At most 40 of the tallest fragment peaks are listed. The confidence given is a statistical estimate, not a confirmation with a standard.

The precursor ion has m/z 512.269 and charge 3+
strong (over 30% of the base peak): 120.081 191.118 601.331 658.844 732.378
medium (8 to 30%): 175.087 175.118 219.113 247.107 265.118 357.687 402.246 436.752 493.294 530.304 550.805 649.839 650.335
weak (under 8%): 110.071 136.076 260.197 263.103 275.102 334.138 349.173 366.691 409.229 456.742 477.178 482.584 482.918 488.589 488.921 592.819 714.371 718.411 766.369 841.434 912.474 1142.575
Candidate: AFDTDIHAVRPHR
Match confidence: 99%
Mods: none; Chemical formula: C67H103N23O19; Intensity explained: 76%; Protein: Histidine ammonia-lyase (Hal, P21213); Location: 347-359; Order not fixed by the main ion series: H7-R10, P11-H12
Peaks accounted for: immonium H at 110.071; immonium F at 120.081; y1+ at 175.118; a2+ at 191.118; b2+ at 219.113; FD internal at 263.103; b3+ at 334.138; y3+ at 409.229; y7++ at 436.752; y12+++ at 488.589; y12+++ M+1 at 488.921; y8++ at 493.294; y9++ at 550.805; y10-NH3++ at 592.819; y10++ at 601.331; y11-H2O++ at 649.839; y11-NH3++ at 650.335; y11++ at 658.844; y6-NH3+ at 718.411; y12++ at 732.378

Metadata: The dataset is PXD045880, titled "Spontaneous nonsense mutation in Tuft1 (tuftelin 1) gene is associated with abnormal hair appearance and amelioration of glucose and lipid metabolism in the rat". The biological material was derived from Rattus norvegicus. The sample: strain: BXH6 recombinant inbred; material: liver; genotype: Tuft1 nonsense mutant. Peptides were produced with trypsin as the protease. Instrument: Orbitrap Exploris 480, HCD.